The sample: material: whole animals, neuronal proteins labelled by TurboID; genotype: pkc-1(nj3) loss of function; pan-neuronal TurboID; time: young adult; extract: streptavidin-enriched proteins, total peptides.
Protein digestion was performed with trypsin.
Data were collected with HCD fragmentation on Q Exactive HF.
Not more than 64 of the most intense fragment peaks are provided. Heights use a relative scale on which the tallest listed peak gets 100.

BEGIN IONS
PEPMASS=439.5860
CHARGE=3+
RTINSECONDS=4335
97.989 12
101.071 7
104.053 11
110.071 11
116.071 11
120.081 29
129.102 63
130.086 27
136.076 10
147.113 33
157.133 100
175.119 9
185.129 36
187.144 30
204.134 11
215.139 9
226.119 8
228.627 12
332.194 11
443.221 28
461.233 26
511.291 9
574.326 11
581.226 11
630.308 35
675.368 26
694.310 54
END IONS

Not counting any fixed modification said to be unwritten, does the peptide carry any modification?
No, none to report.

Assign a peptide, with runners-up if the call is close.
KLAESITIEQGK
ID confidence: high
Also possible: nothing close

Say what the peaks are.
mz,ion
129.102,y1-H2O
147.113,y1
443.221,y4-H2O
130.086,y1-NH3
675.368,y6
461.233,y4
204.134,y2
332.194,y3
574.326,y5
511.291,b5-H2O
101.071,Imm-Q